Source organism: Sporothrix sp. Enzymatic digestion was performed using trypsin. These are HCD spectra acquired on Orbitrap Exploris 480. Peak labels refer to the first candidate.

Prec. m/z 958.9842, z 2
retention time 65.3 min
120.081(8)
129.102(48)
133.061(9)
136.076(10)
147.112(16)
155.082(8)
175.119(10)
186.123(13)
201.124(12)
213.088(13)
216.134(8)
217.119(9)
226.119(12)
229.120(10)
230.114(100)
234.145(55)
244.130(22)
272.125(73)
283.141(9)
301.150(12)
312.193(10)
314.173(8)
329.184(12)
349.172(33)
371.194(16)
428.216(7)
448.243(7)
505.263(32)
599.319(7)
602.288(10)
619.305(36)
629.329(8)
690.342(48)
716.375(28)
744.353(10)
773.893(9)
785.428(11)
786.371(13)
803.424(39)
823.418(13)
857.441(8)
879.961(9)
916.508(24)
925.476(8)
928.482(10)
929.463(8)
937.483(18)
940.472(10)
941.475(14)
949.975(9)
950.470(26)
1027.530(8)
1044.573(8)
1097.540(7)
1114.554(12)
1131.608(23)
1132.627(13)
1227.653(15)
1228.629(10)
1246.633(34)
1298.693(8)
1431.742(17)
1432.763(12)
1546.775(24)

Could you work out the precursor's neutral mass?
M = (m/z − 1.00728) × 2 = 1915.954 Da.

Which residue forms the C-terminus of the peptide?
Lysine, symbol K.

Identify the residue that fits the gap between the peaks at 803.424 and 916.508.
The step is 113.084; leucine or isoleucine (L/I) has residue mass 113.084 and matches it.

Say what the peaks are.
147.112  y1+
234.145  y2+
349.172  y3+
448.243  y4+
505.263  y5+
619.305  y6+
690.342  y7+
803.424  y8+
916.508  y9+
1044.573  y10+
1131.608  y11+
1246.633  y12+
1431.742  y14+
716.375  y14++
1546.775  y15+
773.893  y15++
823.418  y16++
879.961  y17++
272.125  b2+
371.194  b3+
786.371  b7+
1114.554  b10+
129.102  y1-H2O+
216.134  y2-H2O+
217.119  y2-NH3+
602.288  y6-NH3+
785.428  y8-H2O+
1027.530  y10-NH3+
1228.629  y12-H2O+
244.130  a2+
949.975  p-H2O++
950.470  p-NH3++
186.123  internal GK
301.150  internal DGK
329.184  internal SQI

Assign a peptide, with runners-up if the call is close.
[Carbamyl]-DIVDGKDSQILANGVDSK, very likely, 90%

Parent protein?
Ribosomal 40S subunit protein S18B (RPS18, A0ABP0BFE0, Sporothrix eucalyptigena), residues 91 to 108; number of other genes with the same peptide: 1.

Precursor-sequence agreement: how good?
Calculated m/z: 958.9816; error: +2.7 ppm.